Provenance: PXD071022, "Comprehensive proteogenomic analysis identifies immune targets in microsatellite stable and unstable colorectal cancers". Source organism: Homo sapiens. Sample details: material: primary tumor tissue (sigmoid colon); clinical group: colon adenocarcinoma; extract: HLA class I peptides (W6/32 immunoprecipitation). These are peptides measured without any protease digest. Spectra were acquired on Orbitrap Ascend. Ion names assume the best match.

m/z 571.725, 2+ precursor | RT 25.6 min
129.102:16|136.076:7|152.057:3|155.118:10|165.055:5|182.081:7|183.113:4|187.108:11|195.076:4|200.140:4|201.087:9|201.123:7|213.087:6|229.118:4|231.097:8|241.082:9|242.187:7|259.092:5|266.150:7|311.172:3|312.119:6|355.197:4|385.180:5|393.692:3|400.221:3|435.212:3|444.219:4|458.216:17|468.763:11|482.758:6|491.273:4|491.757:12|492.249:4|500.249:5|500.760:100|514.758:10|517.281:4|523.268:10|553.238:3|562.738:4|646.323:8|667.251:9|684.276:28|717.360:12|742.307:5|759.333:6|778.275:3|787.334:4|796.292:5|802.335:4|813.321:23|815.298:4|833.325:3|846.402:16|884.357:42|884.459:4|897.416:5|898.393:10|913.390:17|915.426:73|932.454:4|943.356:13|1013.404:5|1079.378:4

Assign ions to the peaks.
y1 +Y: 182.081
y5: 684.276
y6 +E: 813.321
y7 +A: 884.357
y8 +E: 1013.404
b2 +EE: 259.092
y5-NH3: 667.251
y6-NH3: 796.292
b2-H2O: 241.082
b3-H2O: 312.119
b7-H2O: 815.298
b8-H2O: 943.356
a2: 231.097
imm(Y): 136.076

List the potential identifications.
EEAECRDQY, confident, 99%

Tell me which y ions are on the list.
y1, y5, y6, y7 and y8.

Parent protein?
Eukaryotic translation initiation factor 3 subunit B (EIF3B, P55884), residues 298 to 306.